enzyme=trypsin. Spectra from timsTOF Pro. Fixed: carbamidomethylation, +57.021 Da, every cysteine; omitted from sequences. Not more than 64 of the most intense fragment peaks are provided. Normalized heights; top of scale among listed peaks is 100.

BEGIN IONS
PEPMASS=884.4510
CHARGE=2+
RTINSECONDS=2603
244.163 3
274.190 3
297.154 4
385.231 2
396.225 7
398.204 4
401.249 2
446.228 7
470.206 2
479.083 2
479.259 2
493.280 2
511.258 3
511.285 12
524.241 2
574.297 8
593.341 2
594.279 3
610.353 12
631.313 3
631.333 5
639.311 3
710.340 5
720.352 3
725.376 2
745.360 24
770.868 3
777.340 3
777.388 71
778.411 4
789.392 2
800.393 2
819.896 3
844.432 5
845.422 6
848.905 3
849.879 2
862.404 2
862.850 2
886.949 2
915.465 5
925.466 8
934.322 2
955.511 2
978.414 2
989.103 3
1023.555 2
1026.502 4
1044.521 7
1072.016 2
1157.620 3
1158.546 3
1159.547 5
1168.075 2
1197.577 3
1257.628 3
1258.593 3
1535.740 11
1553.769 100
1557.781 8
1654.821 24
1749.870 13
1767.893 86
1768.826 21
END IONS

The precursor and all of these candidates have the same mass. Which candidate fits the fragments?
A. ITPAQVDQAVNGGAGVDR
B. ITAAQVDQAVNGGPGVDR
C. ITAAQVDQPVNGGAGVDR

ITPAQVDQAVNGGAGVDR, candidate A.

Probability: 0.99
Fragment ions:
* 1553.77 = y16
* 1767.89 = precursor
* 777.39 = y16²⁺
* 1654.82 = y17
* 745.36 = y8
* 511.29 = b5
* 610.35 = b6
* 1535.74 = y16-H2O
* 574.30 = y6
* 446.23 = y4
* 396.23 = int(PAQV)
* 844.43 = y9
* 915.47 = y10
* 398.20 = int(TPAQ)
* 297.15 = int(PAQ)
* 1026.50 = y11-NH3
* 631.31 = y7
* 1257.63 = y13
* 720.35 = y15-NH3²⁺
* 639.31 = int(PAQVDQ)
* 1158.55 = y12
* 725.38 = b7
* 1023.56 = b10
* 493.28 = b5-H2O